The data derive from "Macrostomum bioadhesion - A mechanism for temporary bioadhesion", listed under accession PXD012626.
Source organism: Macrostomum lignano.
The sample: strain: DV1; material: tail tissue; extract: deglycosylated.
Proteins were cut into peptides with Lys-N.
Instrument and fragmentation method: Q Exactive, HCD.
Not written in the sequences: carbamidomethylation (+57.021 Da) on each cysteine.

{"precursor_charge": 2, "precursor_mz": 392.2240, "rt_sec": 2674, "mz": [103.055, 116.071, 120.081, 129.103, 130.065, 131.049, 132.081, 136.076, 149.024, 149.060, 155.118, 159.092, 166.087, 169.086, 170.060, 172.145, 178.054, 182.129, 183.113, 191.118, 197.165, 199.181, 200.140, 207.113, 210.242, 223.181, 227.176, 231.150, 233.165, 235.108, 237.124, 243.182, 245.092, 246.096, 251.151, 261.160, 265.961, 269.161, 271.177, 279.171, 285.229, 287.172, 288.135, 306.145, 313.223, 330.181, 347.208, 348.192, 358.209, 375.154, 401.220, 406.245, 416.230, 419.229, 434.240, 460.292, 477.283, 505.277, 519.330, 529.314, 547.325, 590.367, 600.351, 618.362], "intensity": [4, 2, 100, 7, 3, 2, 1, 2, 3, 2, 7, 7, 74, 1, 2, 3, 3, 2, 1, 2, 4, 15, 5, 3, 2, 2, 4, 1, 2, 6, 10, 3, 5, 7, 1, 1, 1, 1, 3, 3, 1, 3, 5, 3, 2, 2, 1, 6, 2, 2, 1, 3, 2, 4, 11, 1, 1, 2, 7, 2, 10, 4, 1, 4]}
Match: KASFLAF (prob. 99%)
Modified residues: none | Precursor error: +1.0 ppm | Cleavages seen: 5 of 6 | Neutral mass: 782.433 Da | Termini: one end was not made by the enzyme | Order not fixed by the main ion series: K1-A2
Assignments:
y1 166.087
y2 237.124
b2 200.140
b3 287.172
b4 434.240
b5 547.325
b6 618.362
b2-18 182.129
b2-17 183.113
b3-18 269.161
b4-18 416.230
b5-18 529.314
b6-18 600.351
a2 172.145
a4 406.245
a5 519.330
a6 590.367
int SF-28 207.113
int FL-28 233.165
int SF 235.108
int FL 261.160
int ASF-18 288.135
int ASF 306.145
int SFL-18 330.181
int SFL 348.192
int ASFL 419.229
imm(F) 120.081